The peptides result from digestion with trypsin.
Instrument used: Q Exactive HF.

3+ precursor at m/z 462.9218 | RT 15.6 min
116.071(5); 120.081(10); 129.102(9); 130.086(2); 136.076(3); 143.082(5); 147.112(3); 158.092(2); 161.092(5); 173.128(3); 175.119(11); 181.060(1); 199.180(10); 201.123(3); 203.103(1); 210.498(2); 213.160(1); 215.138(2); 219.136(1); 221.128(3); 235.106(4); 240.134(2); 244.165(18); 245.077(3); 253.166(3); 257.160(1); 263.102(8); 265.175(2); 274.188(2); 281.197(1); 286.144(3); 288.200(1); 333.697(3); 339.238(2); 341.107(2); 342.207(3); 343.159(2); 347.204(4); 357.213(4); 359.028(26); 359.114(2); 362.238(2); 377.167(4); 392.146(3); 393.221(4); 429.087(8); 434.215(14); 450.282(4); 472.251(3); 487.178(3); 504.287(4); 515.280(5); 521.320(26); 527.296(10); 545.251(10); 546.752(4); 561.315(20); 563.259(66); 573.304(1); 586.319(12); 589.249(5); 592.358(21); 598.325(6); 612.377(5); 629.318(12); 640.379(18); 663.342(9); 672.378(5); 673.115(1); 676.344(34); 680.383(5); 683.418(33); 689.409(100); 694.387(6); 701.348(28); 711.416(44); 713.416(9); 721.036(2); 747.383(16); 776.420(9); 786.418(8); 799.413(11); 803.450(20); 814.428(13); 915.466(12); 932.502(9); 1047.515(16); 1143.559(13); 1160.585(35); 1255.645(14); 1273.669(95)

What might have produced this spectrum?
ILREQALEC(+57.02)VR
Probability correct: 99%

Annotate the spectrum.
y1	175.12
y2	274.19
y3	434.22
y4	563.26
y5	676.34
y6	747.38
y9	1160.59
y10	1273.67
b5	640.38
b6	711.42
y1-17	158.09
y2-17	257.16
y4-18	545.25
y9-17	1143.56
b6-17	694.39
b6-18(2+)	347.20
a2	199.18
a6	683.42
int(LREQ)	527.30
Likely co-fragmented peptide: STFDENPAAFRK, charge 3, m/z 461.56; its peaks: y1 147.11, y3 450.28, y4 521.32, y5 592.36, y6 689.41, y7 803.45, y8 932.50